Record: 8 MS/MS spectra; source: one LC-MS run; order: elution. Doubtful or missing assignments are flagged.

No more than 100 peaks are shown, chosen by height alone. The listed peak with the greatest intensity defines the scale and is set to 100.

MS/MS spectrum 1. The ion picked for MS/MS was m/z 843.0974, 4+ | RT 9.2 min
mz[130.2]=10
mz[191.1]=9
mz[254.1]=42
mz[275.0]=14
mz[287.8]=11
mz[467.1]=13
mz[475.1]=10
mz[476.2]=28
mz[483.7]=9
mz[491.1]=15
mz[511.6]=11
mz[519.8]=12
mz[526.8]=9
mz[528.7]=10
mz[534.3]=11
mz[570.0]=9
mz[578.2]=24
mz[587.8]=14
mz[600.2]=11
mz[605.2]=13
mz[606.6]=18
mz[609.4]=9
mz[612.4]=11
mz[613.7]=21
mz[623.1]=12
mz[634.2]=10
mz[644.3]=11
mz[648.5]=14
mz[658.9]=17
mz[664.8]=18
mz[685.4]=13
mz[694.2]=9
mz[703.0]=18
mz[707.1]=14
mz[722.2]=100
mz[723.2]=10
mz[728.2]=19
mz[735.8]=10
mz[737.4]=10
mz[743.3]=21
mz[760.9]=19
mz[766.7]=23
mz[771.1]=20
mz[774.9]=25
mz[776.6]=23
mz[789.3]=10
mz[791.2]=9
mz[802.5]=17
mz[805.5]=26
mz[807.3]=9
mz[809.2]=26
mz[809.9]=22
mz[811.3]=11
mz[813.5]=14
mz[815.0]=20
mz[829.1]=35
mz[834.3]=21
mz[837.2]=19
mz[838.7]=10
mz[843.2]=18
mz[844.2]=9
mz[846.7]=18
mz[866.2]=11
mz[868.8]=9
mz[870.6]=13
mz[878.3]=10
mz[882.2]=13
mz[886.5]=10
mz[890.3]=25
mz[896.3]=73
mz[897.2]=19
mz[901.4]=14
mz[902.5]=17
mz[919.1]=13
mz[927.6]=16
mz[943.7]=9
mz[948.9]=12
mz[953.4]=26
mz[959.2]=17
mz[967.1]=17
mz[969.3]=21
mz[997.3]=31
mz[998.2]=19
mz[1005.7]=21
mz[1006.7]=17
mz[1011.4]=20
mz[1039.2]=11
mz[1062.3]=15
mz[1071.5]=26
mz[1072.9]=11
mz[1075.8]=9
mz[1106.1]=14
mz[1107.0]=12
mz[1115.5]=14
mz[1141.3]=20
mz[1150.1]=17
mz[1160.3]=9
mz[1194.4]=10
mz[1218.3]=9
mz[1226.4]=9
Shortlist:
1) RPHESSTSSSSTSGC[Carbamidomethyl]SGSGSSMSSSASSGSSDTQK	0.99
Share of listed intensity explained: 31%
Residues whose order the peaks leave open: R1-P2, H3-S6, T7-S8, S11-C15, S16-G17, G19-M22, S23-A26, G29-S30, D32-T33, Q34-K35
Ions assigned: y2 = 275.0 | y4 = 491.1 | y5 = 578.2 | y7 = 722.2 | y8 = 809.2 | y9 = 896.3 | b2 = 254.1 | b6 = 694.2 | b8 = 882.2 | b9 = 969.3 | b10 2+ = 528.7 | b15 2+ = 774.9 | b17 2+ = 846.7 | b18 2+ = 890.3 | b22 2+ = 1071.5 | y8-H2O = 791.2 | y9-H2O = 878.3 | b12-H2O = 1226.4 | b21-H2O 2+ or b21-NH3 2+ = 997.3 | y7 isotope = 723.2 | y9 isotope = 897.2

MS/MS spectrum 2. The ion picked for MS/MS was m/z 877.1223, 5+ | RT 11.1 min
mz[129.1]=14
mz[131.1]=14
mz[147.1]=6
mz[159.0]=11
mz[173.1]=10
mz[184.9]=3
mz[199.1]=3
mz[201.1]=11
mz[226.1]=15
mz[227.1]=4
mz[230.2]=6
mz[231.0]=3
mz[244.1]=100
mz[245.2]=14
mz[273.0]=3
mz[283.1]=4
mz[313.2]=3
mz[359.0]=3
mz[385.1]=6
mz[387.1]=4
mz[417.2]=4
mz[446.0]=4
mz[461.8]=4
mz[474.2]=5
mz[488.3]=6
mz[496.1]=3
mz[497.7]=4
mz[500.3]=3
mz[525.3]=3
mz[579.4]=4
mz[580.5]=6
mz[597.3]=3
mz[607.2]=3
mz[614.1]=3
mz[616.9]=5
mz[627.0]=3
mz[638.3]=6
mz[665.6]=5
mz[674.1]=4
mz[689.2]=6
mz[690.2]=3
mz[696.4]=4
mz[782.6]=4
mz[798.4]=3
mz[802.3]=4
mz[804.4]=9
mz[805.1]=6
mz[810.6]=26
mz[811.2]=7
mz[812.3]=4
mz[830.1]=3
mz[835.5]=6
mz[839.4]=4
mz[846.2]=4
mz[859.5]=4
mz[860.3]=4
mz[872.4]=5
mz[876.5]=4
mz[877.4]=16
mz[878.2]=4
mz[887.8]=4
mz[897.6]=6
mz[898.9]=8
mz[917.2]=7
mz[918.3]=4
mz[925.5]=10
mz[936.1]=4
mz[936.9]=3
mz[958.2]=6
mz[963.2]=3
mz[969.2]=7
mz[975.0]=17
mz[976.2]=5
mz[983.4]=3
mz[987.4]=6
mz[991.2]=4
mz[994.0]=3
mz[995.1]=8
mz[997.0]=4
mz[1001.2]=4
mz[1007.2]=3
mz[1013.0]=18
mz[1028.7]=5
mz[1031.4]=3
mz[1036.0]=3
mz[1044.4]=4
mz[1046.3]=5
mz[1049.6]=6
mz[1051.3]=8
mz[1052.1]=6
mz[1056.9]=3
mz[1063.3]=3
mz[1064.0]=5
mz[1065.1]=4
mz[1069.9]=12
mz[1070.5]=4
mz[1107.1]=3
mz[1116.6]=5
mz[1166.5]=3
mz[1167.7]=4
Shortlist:
1) SANNEDKSEAEGNDDDDDDDDEHGDGDDDDDKDLNESDPK	0.99
Share of listed intensity explained: 33%
Taxon: Drosophila melanogaster
Residues whose order the peaks leave open: S1-A2, E5-E11, G12-N13, D14-H23, G24-D33, N35-D38
Ions assigned: y1 = 147.1 | y2 = 244.1 | y6 = 689.2 | y7 = 802.3 | y17 2+ = 925.5 | y27 3+ = 1013.0 | y29 3+ = 1069.9 | b2 = 159.0 | b3 = 273.0 | b4 = 387.1 | y1-H2O = 129.1 | y2-H2O = 226.1 | a2 = 131.1 | y6 isotope = 690.2

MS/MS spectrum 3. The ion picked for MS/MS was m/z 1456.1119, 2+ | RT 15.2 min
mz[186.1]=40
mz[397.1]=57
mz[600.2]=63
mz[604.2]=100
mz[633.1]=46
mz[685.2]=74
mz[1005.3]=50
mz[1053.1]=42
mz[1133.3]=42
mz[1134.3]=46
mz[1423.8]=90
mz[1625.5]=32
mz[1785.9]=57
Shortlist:
1) IKM[Oxidation]EDAEQADEEDEEEEEAAPSVSSK	0.60
2) other	0.40
Ions assigned: y6 = 604.2 | y11 = 1133.3 | b5 = 633.1

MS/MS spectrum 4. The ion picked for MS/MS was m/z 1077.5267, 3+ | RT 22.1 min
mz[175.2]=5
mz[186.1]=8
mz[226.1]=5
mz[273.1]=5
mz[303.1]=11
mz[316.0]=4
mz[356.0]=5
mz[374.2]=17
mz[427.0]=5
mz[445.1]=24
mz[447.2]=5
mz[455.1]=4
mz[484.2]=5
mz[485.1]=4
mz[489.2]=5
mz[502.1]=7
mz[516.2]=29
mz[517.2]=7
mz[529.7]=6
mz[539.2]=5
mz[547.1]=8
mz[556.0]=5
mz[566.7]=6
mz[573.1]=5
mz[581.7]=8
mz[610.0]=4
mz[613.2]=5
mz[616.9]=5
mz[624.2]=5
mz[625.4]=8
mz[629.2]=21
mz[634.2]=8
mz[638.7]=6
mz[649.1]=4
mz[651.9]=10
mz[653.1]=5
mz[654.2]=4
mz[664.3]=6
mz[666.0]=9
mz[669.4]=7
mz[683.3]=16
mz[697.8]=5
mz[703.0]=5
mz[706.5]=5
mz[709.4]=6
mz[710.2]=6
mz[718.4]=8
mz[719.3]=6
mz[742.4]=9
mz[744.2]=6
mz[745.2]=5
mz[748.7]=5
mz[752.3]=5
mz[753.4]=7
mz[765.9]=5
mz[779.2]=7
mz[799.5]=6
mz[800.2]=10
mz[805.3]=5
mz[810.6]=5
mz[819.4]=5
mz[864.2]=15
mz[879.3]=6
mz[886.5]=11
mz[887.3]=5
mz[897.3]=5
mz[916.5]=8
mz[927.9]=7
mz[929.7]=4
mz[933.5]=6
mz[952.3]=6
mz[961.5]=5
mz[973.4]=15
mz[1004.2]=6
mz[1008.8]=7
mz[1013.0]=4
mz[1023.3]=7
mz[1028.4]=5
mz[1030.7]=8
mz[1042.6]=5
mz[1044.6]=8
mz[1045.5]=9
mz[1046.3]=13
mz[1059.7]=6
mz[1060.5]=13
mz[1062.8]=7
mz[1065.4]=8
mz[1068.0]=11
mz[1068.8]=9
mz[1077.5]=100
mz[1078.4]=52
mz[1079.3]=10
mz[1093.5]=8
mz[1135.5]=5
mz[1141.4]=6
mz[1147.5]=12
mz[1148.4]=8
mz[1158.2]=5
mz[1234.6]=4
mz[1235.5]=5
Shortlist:
1) GSSPHSVVLSAASNAASASNSNSSSSGSLLAAAQR	0.99
Share of listed intensity explained: 26%
Taxon: Drosophila melanogaster
Residues whose order the peaks leave open: G1-L9, S10-A12, S13-A15, A16-N22, G27-S28, Q34-R35
Ions assigned: y2 = 303.1 | y3 = 374.2 | y4 = 445.1 | y5 = 516.2 | y6 = 629.2 | y7 = 742.4 | y9 = 886.5 | y10 = 973.4 | y11 = 1060.5 | y12 = 1147.5 | y13 = 1234.6 | b9 = 864.2 | b12 = 1093.5 | b15 2+ = 683.3 | b23 2+ = 1042.6 | a7 = 624.2 | y5 isotope = 517.2 | y12 isotope = 1148.4

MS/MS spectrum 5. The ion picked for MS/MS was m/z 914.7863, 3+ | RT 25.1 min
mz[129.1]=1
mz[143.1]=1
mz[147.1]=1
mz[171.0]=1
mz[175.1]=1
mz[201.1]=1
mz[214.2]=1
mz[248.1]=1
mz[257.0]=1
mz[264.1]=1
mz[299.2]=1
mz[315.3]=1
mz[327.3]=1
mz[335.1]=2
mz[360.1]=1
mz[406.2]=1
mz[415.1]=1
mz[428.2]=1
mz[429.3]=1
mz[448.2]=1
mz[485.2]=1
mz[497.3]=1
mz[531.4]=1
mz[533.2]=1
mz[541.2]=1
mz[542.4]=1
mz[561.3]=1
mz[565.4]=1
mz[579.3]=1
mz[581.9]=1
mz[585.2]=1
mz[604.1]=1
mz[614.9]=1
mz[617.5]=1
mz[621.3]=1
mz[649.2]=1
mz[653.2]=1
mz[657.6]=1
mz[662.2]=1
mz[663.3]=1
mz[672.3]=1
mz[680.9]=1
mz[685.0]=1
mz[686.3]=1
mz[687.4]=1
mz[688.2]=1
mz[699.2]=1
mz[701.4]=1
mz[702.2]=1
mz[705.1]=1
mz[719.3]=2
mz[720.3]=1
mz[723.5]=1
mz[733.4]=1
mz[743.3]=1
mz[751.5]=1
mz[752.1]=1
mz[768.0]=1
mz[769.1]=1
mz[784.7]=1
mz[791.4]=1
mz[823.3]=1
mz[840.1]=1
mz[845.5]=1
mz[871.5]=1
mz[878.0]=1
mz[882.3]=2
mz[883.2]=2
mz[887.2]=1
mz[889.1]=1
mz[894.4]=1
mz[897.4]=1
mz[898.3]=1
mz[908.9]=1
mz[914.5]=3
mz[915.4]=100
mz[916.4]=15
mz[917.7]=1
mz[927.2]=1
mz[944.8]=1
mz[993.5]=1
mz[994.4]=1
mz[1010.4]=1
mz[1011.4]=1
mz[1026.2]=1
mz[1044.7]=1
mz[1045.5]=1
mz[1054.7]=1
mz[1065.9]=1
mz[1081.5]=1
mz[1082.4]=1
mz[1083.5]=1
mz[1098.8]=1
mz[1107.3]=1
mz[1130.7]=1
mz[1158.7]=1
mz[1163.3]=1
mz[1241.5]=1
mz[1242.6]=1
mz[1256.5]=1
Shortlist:
1) GLQQGTTDKDLVNMC[Carbamidomethyl]AQYGTIISTK	0.99
Share of listed intensity explained: 13%
Taxon: Drosophila melanogaster
Residues whose order the peaks leave open: G1-L2, G5-T6, T7-L11, N13-M14
Ions assigned: y1 = 147.1 | y2 = 248.1 | y3 = 335.1 | y4 = 448.2 | y5 = 561.3 | y6 = 662.2 | y7 = 719.3 | y7 2+ = 360.1 | y8 = 882.3 | y9 = 1010.4 | y10 = 1081.5 | y10 2+ = 541.2 | y11 = 1241.5 | y11 2+ = 621.3 | y21 2+ = 1158.7 | b2 = 171.0 | b3 = 299.2 | b6 = 585.2 | b11 2+ = 579.3 | b12 = 1256.5 | b14 2+ = 751.5 | y1-H2O = 129.1 | a2 = 143.1 | p-H2O 3+ = 908.9 | y7 isotope = 720.3 | y9 isotope = 1011.4 | y10 isotope = 1082.4 | y11 isotope = 1242.6

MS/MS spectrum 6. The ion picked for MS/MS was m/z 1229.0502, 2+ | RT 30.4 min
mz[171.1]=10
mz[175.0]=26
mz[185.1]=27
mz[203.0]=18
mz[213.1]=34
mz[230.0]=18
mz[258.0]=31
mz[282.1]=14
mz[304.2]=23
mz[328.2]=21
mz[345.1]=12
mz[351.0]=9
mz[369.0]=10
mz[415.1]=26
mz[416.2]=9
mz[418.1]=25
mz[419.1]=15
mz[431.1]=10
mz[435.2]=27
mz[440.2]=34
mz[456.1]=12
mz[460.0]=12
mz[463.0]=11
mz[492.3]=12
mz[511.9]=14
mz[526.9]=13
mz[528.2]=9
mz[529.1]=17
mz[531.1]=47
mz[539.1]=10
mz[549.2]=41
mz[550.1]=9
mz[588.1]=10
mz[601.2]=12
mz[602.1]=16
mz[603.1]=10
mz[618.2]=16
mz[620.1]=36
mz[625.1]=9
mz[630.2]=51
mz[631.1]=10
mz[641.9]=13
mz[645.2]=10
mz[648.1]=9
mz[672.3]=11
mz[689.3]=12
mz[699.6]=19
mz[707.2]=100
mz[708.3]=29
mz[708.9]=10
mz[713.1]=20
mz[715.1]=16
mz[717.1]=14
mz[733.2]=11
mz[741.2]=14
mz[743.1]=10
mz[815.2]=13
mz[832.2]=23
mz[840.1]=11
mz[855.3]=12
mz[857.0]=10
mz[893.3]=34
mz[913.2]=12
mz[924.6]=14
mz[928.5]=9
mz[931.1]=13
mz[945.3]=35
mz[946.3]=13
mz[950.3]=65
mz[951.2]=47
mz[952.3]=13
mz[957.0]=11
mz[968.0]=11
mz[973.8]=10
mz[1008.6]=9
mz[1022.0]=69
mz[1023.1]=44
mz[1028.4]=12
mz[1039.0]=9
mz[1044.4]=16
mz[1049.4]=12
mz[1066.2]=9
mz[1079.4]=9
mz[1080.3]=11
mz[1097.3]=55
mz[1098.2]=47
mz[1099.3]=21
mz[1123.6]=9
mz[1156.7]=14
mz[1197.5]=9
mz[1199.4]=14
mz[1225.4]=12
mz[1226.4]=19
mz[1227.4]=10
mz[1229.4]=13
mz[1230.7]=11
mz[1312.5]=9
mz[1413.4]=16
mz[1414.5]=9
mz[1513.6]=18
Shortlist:
1) LVDSPC[Carbamidomethyl]C[Carbamidomethyl]IVTSQFGWSANMER	0.99
Share of listed intensity explained: 48%
Taxon: Drosophila melanogaster
Residues whose order the peaks leave open: L1-V2, P5-C6
Ions assigned: y1 = 175.0 | y2 = 304.2 | y3 = 435.2 | y4 = 549.2 | y5 = 620.1 | y6 = 707.2 | y7 = 893.3 | y8 = 950.3 | y9 = 1097.3 | y10 = 1225.4 | y11 = 1312.5 | y12 = 1413.4 | y17 2+ = 1022.0 | b2 = 213.1 | b3 = 328.2 | b4 = 415.1 | b6 = 672.3 | b7 = 832.2 | b8 = 945.3 | b9 = 1044.4 | y3-NH3 = 418.1 | y9-H2O = 1079.4 | y9-NH3 = 1080.3 | a2 = 185.1 | b4 isotope = 416.2 | y4 isotope = 550.1 | y6 isotope = 708.3 | b8 isotope = 946.3 | y8 isotope = 951.2 | y9 isotope = 1098.2 | y12 isotope = 1414.5

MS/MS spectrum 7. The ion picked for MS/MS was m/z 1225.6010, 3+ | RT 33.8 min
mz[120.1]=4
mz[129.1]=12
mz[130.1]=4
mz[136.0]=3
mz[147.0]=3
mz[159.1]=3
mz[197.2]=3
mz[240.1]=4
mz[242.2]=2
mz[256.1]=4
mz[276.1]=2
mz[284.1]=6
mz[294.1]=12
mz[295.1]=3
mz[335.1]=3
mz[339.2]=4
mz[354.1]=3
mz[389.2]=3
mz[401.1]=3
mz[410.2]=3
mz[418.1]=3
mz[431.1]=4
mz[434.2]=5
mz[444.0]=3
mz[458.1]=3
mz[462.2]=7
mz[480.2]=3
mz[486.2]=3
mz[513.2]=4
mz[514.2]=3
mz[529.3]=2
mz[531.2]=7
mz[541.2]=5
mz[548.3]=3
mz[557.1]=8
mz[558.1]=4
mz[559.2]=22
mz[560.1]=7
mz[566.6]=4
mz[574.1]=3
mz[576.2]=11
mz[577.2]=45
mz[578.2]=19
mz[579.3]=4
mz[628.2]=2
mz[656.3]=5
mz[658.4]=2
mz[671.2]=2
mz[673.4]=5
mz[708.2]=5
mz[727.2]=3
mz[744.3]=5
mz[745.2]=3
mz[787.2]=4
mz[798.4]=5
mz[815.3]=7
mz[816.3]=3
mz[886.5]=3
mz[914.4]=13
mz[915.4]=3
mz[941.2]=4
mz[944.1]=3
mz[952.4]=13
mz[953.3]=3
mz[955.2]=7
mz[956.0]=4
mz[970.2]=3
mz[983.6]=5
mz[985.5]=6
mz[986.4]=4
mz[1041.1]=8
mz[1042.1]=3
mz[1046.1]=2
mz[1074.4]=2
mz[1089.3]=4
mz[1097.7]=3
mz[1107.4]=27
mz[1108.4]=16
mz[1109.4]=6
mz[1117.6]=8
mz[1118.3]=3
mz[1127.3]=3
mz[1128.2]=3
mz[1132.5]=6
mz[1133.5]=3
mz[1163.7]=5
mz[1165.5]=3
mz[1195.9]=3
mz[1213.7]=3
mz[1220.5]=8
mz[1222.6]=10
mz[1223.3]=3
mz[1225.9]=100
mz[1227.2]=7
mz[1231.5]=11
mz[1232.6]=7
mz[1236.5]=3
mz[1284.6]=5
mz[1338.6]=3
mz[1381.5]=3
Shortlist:
1) KIGYNPAAVAFVPISGWHGDNMLEPSTNMPWFK	0.99
Share of listed intensity explained: 51%
Taxon: Drosophila melanogaster
Residues whose order the peaks leave open: K1-I2, G3-N5, P13-I14, S15-W17, N21-M22, P25-N28
Ions assigned: y1 = 147.0 | y2 = 294.1 | y3 = 480.2 | y4 = 577.2 | y5 = 708.2 | y9 = 1107.4 | y10 = 1236.5 | y16 2+ = 952.4 | y19 2+ = 1117.6 | y21 2+ = 1222.6 | b2 = 242.2 | b5 = 576.2 | b6 = 673.4 | b7 = 744.3 | b8 = 815.3 | b9 = 914.4 | b10 = 985.5 | b11 = 1132.5 | b11 2+ = 566.6 | b12 = 1231.5 | b18 2+ = 955.2 | b19 2+ = 983.6 | b20 2+ = 1041.1 | b22 2+ = 1163.7 | b23 2+ = 1220.5 | b24 2+ = 1284.6 | y2-H2O = 276.1 | b7-NH3 = 727.2 | a4 = 434.2 | b5-NH3 or y4-H2O = 559.2 | Imm-F = 120.1 | Imm-Y = 136.0 | Imm-W = 159.1 | y4 isotope = 578.2 | b7 isotope = 745.2 | b8 isotope = 816.3 | b9 isotope = 915.4 | b10 isotope = 986.4 | y9 isotope = 1108.4 | b11 isotope = 1133.5 | b12 isotope = 1232.6

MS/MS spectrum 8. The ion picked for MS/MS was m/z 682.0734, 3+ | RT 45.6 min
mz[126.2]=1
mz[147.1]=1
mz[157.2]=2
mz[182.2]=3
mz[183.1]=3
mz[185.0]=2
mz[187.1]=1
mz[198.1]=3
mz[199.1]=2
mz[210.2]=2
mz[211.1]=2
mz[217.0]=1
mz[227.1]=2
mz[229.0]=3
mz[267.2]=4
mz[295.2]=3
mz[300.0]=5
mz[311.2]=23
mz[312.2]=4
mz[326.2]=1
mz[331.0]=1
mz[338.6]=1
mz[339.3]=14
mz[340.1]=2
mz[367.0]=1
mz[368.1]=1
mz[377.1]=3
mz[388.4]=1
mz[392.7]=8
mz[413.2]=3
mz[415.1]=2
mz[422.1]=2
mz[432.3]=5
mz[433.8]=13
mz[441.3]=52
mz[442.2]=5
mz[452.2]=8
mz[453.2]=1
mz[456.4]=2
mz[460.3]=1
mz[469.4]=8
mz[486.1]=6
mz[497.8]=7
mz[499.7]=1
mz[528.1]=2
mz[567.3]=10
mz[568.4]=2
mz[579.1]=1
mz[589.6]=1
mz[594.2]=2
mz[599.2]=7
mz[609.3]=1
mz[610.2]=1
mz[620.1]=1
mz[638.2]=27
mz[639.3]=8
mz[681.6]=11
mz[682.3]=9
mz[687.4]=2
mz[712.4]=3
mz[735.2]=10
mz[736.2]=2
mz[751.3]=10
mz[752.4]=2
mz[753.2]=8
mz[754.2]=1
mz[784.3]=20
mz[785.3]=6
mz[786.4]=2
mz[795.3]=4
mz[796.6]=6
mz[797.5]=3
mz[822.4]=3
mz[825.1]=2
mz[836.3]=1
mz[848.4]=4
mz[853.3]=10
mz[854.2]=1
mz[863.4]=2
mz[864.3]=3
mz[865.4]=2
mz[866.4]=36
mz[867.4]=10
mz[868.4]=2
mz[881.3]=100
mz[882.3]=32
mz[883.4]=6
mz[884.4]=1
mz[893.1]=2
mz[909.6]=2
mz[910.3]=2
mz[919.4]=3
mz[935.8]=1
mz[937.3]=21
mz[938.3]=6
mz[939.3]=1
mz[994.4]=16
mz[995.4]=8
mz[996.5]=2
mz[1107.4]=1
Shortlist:
1) LRLLLQEALWPEGKLHK	0.35
2) other	0.65
Ions assigned: y8 = 994.4 | y8 2+ = 497.8 | b7 = 866.4 | b7 2+ = 433.8 | b8 = 937.3 | b8 2+ = 469.4 | b15 2+ = 881.3 | b7-H2O = 848.4 | b8-H2O = 919.4 | b13-H2O 2+ = 751.3 | b7 isotope = 867.4 | b8 isotope = 938.3 | y8 isotope = 995.4

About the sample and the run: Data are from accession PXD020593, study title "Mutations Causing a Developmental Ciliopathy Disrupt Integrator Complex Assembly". Organisms in this study: Drosophila melanogaster and Homo sapiens. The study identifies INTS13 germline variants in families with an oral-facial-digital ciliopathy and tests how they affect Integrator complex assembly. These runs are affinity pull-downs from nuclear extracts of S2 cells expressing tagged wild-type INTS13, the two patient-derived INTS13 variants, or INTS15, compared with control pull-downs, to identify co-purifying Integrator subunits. The proteins were cleaved with trypsin. Acquisition was done on Orbitrap Fusion. Fragment masses are of low resolution, good to about 0.5 m/z.